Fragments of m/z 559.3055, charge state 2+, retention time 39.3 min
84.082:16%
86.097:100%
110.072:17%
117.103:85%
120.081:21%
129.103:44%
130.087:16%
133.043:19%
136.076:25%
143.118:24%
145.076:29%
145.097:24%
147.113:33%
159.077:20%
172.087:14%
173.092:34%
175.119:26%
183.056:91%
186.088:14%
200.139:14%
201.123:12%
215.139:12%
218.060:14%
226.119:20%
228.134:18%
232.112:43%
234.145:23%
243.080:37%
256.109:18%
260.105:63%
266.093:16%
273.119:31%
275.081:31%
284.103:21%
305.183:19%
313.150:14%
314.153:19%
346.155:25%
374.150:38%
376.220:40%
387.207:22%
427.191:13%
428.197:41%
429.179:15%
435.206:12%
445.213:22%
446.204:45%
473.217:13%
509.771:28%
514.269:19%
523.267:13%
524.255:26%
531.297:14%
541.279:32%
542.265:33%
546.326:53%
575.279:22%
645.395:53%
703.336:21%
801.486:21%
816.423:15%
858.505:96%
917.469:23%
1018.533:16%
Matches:
* VC[Carbamidomethyl]GGVVGIAASK (99%)
Calculated monoisotopic mass: 1116.5961 Da
Error: +0.3 ppm
Explained intensity: 43%
Bonds covered: 10 of 11
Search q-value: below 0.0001
From protein: Copper/zinc superoxide dismutase (putative, D7FM93)
Residues: 105-116
Observed mass: 1116.596 Da
Residues whose order the peaks leave open: G7-I8
Peak assignments: 86.10 -> L/I immonium, 858.51 -> y10, 260.11 -> b2, 546.33 -> y6, 645.40 -> y7, 129.10 -> y1-H2O, 232.11 -> a2, 376.22 -> y4, 374.15 -> b4, 147.11 -> y1, 275.08 -> int C[Carbamidomethyl]GG, 509.77 -> y11++, 346.16 -> a4, 234.15 -> y2, 801.49 -> y9, 305.18 -> y3, 133.04 -> C(cam) immonium, 84.08 -> K-NH3 immonium, 130.09 -> y1-NH3, 1018.53 -> y11, 473.22 -> b5

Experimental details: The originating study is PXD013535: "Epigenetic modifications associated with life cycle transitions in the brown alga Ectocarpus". Source species: Ectocarpus siliculosus. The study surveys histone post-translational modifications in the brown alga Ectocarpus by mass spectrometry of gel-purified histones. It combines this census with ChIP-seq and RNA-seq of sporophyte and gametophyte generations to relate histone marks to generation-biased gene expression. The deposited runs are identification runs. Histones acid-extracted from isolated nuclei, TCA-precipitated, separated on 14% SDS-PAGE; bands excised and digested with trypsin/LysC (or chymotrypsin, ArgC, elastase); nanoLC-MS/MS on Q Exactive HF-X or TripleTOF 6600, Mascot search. Conditions of this sample: strain: Ec32; material: histones from isolated nuclei; extract: acid-extracted histones, SDS-PAGE gel band, protease digest. The protease here was trypsin. Run on Q Exactive HF-X, fragmented with HCD.